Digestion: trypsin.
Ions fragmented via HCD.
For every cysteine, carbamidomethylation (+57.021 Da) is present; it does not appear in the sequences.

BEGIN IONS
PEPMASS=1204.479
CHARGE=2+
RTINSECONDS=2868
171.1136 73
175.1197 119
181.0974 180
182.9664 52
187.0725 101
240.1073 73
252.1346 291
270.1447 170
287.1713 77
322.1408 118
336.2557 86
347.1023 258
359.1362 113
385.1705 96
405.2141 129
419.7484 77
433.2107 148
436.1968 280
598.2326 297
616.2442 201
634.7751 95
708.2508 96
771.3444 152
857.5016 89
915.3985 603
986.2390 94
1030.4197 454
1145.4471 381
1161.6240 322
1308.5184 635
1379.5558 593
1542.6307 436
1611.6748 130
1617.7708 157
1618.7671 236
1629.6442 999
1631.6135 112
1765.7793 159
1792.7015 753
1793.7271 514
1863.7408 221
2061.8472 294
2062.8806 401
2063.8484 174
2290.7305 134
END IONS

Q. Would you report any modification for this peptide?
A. None.

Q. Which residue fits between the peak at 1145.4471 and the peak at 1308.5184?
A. The spacing of 163.0713 matches tyrosine (Y), whose residue mass is 163.0633.

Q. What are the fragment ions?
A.
175.1197 y1+ +R
436.1968 y3+ +TC
771.3444 y6+ +STF
915.3985 y8+ +GS
1030.4197 y9+ +D
1145.4471 y10+ +D
1308.5184 y11+ +Y
1379.5558 y12+ +A
1542.6307 y13+ +Y
1629.6442 y14+ +S
1792.7015 y15+ +Y
1863.7408 y16+ +A
2061.8472 y18+ +PT
187.0725 b2+ +DA
347.1023 b3+ +C
616.2442 b6+ +PTA
598.2326 b6-H2O+
252.1346 internal PTA-H2O
270.1447 internal PTA
322.1408 internal AYS
359.1362 internal CPT
433.2107 internal PTAY

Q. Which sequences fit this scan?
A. DACPTAYSYAYDDGSSTFTCR, very high

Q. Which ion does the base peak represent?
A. The ion at m/z 1629.6442 is y14+, corresponding to the last 14 residues (SYAYDDGSSTFTCR), charge 1+.

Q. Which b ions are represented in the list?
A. b2, b3 and b6.

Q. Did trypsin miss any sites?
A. No site was missed.

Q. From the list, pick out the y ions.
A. y1, y3, y6, y8, y9, y10, y11, y12, y13, y14, y15, y16 and y18.